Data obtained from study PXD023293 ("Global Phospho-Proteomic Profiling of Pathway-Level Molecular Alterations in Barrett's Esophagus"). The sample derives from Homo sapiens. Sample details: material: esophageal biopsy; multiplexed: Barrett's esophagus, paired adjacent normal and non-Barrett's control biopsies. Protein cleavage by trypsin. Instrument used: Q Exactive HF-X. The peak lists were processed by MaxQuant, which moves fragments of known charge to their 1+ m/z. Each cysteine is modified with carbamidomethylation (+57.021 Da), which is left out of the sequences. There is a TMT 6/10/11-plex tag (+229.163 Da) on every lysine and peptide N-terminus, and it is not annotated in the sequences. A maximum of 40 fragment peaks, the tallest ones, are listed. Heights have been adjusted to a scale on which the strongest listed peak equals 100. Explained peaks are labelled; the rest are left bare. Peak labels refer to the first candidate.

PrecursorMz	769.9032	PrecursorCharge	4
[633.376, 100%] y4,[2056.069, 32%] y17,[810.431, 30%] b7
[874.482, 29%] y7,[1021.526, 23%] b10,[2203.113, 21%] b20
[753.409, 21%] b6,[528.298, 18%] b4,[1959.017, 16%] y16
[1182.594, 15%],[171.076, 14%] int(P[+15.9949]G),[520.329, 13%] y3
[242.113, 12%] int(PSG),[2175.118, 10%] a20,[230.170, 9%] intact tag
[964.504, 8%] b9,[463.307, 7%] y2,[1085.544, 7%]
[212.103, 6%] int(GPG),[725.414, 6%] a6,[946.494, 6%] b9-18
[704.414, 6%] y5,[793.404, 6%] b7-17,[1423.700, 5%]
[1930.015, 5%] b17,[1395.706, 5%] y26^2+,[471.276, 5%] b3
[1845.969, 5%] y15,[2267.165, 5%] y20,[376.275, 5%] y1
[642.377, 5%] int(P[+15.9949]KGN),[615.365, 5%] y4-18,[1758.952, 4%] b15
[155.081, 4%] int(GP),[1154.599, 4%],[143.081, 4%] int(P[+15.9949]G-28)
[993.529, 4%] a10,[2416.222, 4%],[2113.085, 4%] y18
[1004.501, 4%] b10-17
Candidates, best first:
1. GPSGPQGPGGPP[+15.9949]GP[+15.9949]KGNSGEP[+15.9949]GAP[+15.9949]GSK (60%)
2. GPSGPQGPGGP[+15.9949]P[+15.9949]GPKGNSGEP[+15.9949]GAP[+15.9949]GSK (15%)